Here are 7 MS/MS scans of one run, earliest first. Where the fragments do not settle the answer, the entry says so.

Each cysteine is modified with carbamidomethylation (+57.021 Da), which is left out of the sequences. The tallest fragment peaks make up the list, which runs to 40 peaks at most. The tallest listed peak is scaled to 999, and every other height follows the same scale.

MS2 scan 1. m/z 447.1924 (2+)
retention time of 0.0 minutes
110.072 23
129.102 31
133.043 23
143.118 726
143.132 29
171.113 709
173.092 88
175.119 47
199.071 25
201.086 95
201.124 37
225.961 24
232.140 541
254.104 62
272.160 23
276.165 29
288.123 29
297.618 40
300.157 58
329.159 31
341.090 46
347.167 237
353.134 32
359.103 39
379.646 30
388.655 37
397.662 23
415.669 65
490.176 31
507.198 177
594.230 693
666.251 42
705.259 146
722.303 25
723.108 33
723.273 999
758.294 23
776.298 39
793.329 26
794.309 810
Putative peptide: VAESCN[+0.9840]GR (secure)
Mods: deamidation on N6; Mass error: -0.7 ppm; Backbone bonds with an ion: 7 of 7; Measured neutral mass: 892.370 Da
Ion assignments:
- 175.119: y(1)
- 232.140: y(2)
- 347.167: y(3)
- 507.198: y(4)
- 254.104: y(4)++
- 594.230: y(5)
- 297.618: y(5)++
- 723.273: y(6)
- 794.309: y(7)
- 397.662: y(7)++
- 171.113: b(2)
- 300.157: b(3)
- 329.159: y(3)-H2O
- 490.176: y(4)-NH3
- 705.259: y(6)-H2O
- 353.134: y(6)-H2O++
- 776.298: y(7)-H2O
- 388.655: y(7)-H2O++
- 143.118: a(2)
- 272.160: a(3)
- 173.092: AE-CO internal
- 201.086: AE internal
- 133.043: imm. C(cam)

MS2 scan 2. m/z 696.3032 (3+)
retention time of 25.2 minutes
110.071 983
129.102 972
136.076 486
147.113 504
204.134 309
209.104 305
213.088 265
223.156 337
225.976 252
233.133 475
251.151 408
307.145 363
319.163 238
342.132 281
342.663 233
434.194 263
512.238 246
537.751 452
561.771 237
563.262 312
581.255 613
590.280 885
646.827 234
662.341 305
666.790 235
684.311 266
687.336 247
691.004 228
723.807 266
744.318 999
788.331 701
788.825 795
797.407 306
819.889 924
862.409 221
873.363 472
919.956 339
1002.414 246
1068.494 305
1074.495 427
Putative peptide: M[+15.9949]LNTHALSSNEEYFDDGK (secure)
Mods: oxidation on M1; Mass error: -3.4 ppm; Backbone bonds with an ion: 11 of 17; Measured neutral mass: 2085.888 Da
Ion assignments:
- 147.113: y(1)
- 204.134: y(2)
- 319.163: y(3)
- 434.194: y(4)
- 581.255: y(5)
- 744.318: y(6)
- 873.363: y(7)
- 1002.414: y(8)
- 307.145: b(5)++
- 684.311: b(6)
- 342.663: b(6)++
- 797.407: b(7)
- 129.102: y(1)-H2O
- 1068.494: b(10)-NH3
- 233.133: a(2)
- 209.104: HA internal
- 110.071: imm. H
- 136.076: imm. Y

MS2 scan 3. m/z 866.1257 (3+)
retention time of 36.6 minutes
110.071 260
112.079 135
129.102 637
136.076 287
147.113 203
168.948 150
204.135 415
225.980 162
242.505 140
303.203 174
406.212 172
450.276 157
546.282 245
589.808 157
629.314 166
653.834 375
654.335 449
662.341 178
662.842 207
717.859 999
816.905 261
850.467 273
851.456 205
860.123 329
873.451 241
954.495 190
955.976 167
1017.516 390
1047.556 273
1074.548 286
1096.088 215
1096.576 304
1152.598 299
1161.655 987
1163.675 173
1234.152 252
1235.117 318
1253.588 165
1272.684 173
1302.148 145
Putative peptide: KYGGPPPVSAHSGAQPTIGTEIFVGK picked at isotope +1 (secure)
Mods: none; Backbone bonds with an ion: 14 of 25; Measured neutral mass: 2595.355 Da (M+1 peak)
Ion assignments:
- 147.113: y(1)
- 204.135: y(2)
- 303.203: y(3)
- 450.276: y(4)
- 850.467: y(8)
- 1161.655: y(11)
- 1152.598: y(24)++
- 1234.152: y(25)++
- 406.212: b(4)
- 954.495: b(10)
- 546.282: b(11)++
- 589.808: b(12)++
- 653.834: b(14)++
- 717.859: b(15)++
- 816.905: b(17)++
- 873.451: b(18)++
- 129.102: y(1)-H2O
- 1047.556: y(10)-NH3
- 1272.684: y(12)-NH3
- 1074.548: b(11)-NH3
- 860.123: precursor-NH3+++
- 110.071: imm. H
- 136.076: imm. Y
- 654.335: b(14)++ isotope

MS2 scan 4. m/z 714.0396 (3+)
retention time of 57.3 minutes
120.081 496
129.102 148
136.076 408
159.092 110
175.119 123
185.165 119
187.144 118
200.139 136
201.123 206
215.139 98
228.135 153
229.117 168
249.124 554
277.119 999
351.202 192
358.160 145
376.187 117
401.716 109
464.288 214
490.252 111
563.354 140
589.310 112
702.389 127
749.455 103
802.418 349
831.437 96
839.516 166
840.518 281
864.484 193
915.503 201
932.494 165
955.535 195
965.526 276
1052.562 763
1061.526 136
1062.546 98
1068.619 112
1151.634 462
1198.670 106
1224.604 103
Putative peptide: HHITIAEIYETELVDIDK picked at isotope +1 (probable)
Mods: none; Backbone bonds with an ion: 8 of 17; Measured neutral mass: 2139.097 Da (M+1 peak)
Ion assignments:
- 490.252: y(4)
- 589.310: y(5)
- 702.389: y(6)
- 831.437: y(7)
- 932.494: y(8)
- 1061.526: y(9)
- 1224.604: y(10)
- 802.418: b(7)
- 401.716: b(7)++
- 915.503: b(8)
- 129.102: y(1)-H2O
- 136.076: imm. Y

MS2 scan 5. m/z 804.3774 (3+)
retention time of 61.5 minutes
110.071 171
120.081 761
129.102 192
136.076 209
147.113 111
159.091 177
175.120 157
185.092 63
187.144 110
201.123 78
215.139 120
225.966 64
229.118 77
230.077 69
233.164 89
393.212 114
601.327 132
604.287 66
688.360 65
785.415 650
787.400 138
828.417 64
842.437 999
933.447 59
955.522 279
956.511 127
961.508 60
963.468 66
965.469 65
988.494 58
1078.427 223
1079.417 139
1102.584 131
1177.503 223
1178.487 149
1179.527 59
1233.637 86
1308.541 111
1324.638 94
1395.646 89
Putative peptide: ADFAQACADAGVMFIGPSPETVR picked at isotope +1 (probable)
Mods: only the fixed ones; Backbone bonds with an ion: 9 of 22; Measured neutral mass: 2410.110 Da (M+1 peak)
Ion assignments:
- 175.120: y(1)
- 601.327: y(5)
- 688.360: y(6)
- 785.415: y(7)
- 393.212: y(7)++
- 842.437: y(8)
- 955.522: y(9)
- 1102.584: y(10)
- 1233.637: y(11)
- 1078.427: b(11)
- 1177.503: b(12)
- 1308.541: b(13)
- 185.092: PS internal
- 201.123: TV internal
- 120.081: imm. F

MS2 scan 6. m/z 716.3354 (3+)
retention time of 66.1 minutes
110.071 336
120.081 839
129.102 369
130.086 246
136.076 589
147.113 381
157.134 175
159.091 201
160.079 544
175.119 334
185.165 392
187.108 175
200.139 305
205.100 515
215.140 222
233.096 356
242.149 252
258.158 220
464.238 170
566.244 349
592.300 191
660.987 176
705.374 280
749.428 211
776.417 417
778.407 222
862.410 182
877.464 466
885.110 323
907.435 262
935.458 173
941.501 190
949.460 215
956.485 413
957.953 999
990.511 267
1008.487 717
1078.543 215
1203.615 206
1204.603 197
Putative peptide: MTTDENIMAQLTALQSETK and a sodium ion in place of a proton (+21.982 Da), position not fixed by the fragments (probable)
Measured neutral mass: 2145.984 Da
Ion assignments:
- 147.113: y(1)
- 464.238: y(4)
- 592.300: y(5)
- 705.374: y(6)
- 776.417: y(7)
- 877.464: y(8)
- 907.435: y(16)++
- 957.953: y(17)++
- 1008.487: y(18)++
- 233.096: b(2)
- 129.102: y(1)-H2O
- 130.086: y(1)-NH3
- 949.460: y(17)-NH3++
- 205.100: a(2)

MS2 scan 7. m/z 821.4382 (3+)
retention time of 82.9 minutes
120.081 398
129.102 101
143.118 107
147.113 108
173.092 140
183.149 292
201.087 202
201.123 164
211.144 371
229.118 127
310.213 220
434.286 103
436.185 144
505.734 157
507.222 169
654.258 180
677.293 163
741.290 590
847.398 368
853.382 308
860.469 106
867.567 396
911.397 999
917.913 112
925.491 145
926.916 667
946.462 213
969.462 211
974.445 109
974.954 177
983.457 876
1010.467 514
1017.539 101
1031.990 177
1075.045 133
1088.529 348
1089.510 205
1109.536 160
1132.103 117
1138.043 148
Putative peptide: AELDALMTDETIGNVPILILGNK + a sodium ion in place of a proton (+21.982 Da) (site open) (outside chance) / VTLGEQAAALQNPHDRVM[+15.9949]ALRR (outside chance)
The evidence is split between these peptides.
Measured neutral mass: 2461.293 Da
Ion assignments, assuming the first:
- 147.113: y(1)
- 867.567: y(8)
- 434.286: y(8)++
- 925.491: y(17)++
- 1017.539: y(19)++
- 1075.045: y(20)++
- 201.087: b(2)
- 129.102: y(1)-H2O
- 173.092: a(2)

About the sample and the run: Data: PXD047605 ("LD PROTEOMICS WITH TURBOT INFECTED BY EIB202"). Sample organism: Scophthalmus maximus. Turbot were injected intraperitoneally with PBS, live Edwardsiella piscicida EIB202, or inactivated EIB202 to test how immune stimulation changes the liver lipid droplet proteome. Liver lipid droplets were isolated 48 hours after injection and analysed by label-free quantitative proteomics. Protease used: trypsin. Instrument = Q Exactive HF; fragmentation = HCD.